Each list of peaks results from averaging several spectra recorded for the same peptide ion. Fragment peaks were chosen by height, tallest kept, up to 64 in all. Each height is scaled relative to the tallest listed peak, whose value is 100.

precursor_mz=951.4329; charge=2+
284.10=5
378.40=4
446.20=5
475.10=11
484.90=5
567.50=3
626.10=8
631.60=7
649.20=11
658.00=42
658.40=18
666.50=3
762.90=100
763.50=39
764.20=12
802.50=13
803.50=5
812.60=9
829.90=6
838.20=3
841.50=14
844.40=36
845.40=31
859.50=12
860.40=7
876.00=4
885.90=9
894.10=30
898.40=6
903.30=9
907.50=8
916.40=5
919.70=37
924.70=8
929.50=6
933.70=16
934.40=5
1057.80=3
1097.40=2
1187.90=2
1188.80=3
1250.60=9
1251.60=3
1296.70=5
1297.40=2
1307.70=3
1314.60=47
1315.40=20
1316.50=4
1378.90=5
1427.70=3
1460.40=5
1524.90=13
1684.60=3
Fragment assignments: 859.50 (y7); 1314.60 (y11); 658.00 (y11++); 1427.70 (y12); 1524.90 (y13); 762.90 (y13++); 844.40 (y14++); 894.10 (y15++); 378.40 (b3); 475.10 (b4); 1684.60 (b14); 841.50 (y7-H2O); 1296.70 (y11-H2O); 1297.40 (y11-NH3); 860.40 (y7 M+1); 1315.40 (y11 M+1)
Peptide: DVYPLPNEDVEM(+15.99)HEAK
Posterior probability: 99%
Molecular formula: C82H124N20O30S
Intensity explained: 51%
Bond coverage: 7 of 15

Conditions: Sample species: Schizosaccharomyces pombe. Peptide fragmentation: CID. Fragments were measured at unit resolution, so match them within 0.5 m/z.